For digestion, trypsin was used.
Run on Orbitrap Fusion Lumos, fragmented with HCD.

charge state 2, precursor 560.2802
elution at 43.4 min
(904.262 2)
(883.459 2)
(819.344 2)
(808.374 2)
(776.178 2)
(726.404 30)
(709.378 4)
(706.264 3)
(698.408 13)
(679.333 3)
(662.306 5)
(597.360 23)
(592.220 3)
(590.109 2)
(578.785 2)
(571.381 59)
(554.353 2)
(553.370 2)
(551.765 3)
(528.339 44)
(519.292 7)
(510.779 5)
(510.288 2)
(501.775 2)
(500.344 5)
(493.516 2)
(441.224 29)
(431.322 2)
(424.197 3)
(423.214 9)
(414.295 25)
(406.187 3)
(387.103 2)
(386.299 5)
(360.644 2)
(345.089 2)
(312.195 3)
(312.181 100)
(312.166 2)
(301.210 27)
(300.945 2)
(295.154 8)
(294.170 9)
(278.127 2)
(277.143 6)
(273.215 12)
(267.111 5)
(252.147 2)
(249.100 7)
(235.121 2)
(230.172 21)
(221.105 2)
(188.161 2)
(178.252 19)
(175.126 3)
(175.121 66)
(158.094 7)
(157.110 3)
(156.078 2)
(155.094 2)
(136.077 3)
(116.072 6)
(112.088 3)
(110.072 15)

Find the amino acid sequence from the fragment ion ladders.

From precursor m/z 560.2802 and charge 2+, the neutral mass comes to 1118.546 Da.

Take water plus a proton (19.018) as the start and read the y series from the C-terminus:
y1 175.121: +156.103 = R
y2 312.181: +137.060 = H
y3 441.224: +129.043 = E
y4 592.220: +150.996 = C(+47.98)
y5 706.264: +114.044 = N
y6 819.344: +113.080 = L/I
Last y ion to whole peptide (MH+): 300.21 = A with the terminal +229.16

The b ladder begins at 1.007 (a proton) and is read from the N-terminus:
b1 301.210: +300.203 = A with the terminal +229.16
b2 414.295: +113.085 = L/I
b3 528.339: +114.044 = N
b4 679.333: +150.994 = C(+47.98)
b5 808.374: +129.041 = E
Gap between the last b ion and the whole peptide (MH+, less water): 293.17 = a mass that would fit H + R

The assignment is [TMT6plex]-ALNC[Trioxidation]EHR, and calculation gives its mass as 1118.534 Da. Caveat: nothing in these steps tells L from I.

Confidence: fairly high
Identified fragments: 110.072 H immonium | 112.088 R-NH3 immonium | 157.110 y1-H2O | 158.094 y1-NH3 | 175.121 y1 | 230.172 cleaved tag | 249.100 internal EH-H2O | 267.111 internal EH | 273.215 a1 | 294.170 y2-H2O | 295.154 y2-NH3 | 301.210 b1 | 312.181 y2 | 386.299 a2 | 414.295 b2 | 423.214 y3-H2O | 424.197 y3-NH3 | 441.224 y3 | 500.344 a3 | 528.339 b3 | 551.765 p-NH3²⁺ | 592.220 y4 | 662.306 b4-NH3 | 679.333 b4 | 706.264 y5 | 808.374 b5 | 819.344 y6